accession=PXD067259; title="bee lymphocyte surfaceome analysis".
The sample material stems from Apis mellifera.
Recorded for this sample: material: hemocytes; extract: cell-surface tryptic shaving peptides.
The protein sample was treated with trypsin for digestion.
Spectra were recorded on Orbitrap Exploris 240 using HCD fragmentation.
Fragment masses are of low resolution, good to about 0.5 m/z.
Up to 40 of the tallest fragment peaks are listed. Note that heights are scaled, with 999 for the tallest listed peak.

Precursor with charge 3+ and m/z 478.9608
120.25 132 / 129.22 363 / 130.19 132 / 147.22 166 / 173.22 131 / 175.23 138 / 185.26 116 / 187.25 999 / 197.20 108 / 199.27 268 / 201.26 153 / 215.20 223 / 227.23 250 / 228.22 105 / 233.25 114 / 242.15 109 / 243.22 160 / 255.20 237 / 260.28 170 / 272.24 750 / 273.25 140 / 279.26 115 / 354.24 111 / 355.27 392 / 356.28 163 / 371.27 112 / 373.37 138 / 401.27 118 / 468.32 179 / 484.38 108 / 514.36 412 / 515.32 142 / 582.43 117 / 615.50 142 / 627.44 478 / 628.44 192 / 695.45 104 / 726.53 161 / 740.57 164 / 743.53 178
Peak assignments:
175.23  y1
201.26  y3^2
255.20  y2-NH3
272.24  y2
401.27  y3
514.36  y4
515.32  y4 isotope
582.43  b5 or b10^2
627.44  y5
628.44  y5 isotope
695.45  b6
740.57  y6
Top hit: VKPEQILIIEPR - confident
Modified residues: none
Formula: C66H115N17O18
Calculated mass: 1433.8606 Da
Precursor mass error: -0.0 ppm
Backbone bonds with an ion: 6 of 11